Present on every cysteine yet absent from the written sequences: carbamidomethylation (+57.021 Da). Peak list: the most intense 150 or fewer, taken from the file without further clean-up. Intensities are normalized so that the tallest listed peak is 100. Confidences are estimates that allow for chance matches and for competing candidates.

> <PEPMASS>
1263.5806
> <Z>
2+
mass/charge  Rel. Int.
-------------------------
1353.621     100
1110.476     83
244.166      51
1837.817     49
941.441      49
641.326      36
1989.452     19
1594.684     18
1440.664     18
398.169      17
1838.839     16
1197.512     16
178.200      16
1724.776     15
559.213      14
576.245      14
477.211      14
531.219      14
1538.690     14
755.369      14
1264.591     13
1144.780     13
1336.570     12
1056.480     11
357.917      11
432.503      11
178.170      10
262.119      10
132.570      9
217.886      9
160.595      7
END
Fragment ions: 244.166 y2 +PK, 641.326 y6, 755.369 y7 +N, 941.441 y9 +GE, 1056.480 y10 +D, 1353.621 y13 +PSL, 1440.664 y14 +S, 1837.817 y18, 576.245 b6, 559.213 b6-NH3, 262.119 NF internal, 398.169 GENP internal
Proposed peptide: GGENFAIGGPWSPSLDGENPQGDPK
Certainty: 0.90
Calculated monoisotopic mass: 2525.1459 Da; Error: +0.3 ppm; Explained intensity: 55%; Backbone bonds with an ion: 9 of 24; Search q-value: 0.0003; Precursor neutral mass: 2525.147 Da; Order taken from the database: G1-A6, G8-W11, P13-L15, G17-E18, P20-D23, P24-K25

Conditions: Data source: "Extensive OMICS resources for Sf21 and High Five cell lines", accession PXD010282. Species listed for the study: Spodoptera frugiperda and Trichoplusia ni. Sample conditions: strain: High Five; material: cells; extract: tryptic peptides, high pH reversed-phase prefractionated; method: MaxQuant Andromeda peak list, HCD FTMS. Proteolysis was carried out with trypsin. Processing: isotope clusters collapsed and converted to charge 1; other peaks left as measured.